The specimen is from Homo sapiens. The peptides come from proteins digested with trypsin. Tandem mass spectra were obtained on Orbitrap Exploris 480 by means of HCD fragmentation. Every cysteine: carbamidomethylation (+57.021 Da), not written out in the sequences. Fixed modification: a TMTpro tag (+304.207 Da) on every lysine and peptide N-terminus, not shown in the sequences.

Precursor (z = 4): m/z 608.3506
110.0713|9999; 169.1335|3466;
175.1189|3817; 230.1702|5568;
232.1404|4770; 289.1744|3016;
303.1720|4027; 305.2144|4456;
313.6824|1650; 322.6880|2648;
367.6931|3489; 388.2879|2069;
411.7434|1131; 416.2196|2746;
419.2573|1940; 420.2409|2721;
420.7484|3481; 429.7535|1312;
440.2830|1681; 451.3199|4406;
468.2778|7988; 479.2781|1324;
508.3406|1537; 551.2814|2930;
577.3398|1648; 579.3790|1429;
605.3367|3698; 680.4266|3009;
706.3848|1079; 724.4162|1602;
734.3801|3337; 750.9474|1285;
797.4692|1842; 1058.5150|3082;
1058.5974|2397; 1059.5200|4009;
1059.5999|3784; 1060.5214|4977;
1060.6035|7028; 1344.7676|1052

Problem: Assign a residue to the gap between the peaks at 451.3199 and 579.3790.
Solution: Difference 128.0591, in line with glutamine (Q) (residue mass 128.0586).

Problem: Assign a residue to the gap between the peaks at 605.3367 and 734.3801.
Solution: For a gap of 129.0434, the match is glutamate (E), with residue mass 129.0426.

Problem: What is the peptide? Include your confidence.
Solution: YHEPVSSDKVTQK
Match confidence: near certain, 99%
Alternatives: n/a

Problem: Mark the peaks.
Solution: {"Imm-H": 110.0713, "b1": 468.2778, "tag ion": 305.2144, "y1": 451.3199, "b2^2+": 303.1720, "b2": 605.3367, "b3^2+": 367.6931, "b3": 734.3801, "y3": 680.4266, "b4^2+": 416.2196, "a1": 440.2830, "a2": 577.3398, "y2": 579.3790, "y8^2+": 750.9474, "a3": 706.3848}